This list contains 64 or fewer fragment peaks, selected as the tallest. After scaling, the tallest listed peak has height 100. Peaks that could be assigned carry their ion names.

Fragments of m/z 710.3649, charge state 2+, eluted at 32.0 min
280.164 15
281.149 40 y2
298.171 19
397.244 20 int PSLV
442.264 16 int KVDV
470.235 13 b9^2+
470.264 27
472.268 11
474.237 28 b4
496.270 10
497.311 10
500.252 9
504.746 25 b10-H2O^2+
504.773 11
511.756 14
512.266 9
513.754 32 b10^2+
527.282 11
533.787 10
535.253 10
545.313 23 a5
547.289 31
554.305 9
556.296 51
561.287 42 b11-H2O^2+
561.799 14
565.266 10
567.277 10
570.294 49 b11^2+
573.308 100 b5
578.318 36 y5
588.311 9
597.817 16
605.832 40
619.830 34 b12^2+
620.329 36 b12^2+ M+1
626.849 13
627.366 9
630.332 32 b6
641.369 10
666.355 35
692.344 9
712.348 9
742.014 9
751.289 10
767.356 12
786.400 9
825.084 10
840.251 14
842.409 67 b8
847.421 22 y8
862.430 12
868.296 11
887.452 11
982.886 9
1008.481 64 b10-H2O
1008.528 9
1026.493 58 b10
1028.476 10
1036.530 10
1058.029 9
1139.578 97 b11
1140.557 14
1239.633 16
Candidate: MKVDVGPDPSLVY (confident)
Modified residues: none
Elemental formula: C64H102N14O20S
Monoisotopic mass: 1418.7116 Da
Cleavages seen: 8 of 12
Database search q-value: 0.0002
Source protein: Inositol oxygenase (Miox, Q9QXN5)
Residues: 1-13
Precursor neutral mass: 1418.715 Da
Order taken from the database: M1-D4, P7-D8

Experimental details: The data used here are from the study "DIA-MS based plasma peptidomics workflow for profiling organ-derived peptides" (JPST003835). Source species: Mus musculus. Experimental condition: material: kidney; extract: endogenous peptide extract. The workflow contained no protease digestion step. MS used: timsTOF HT.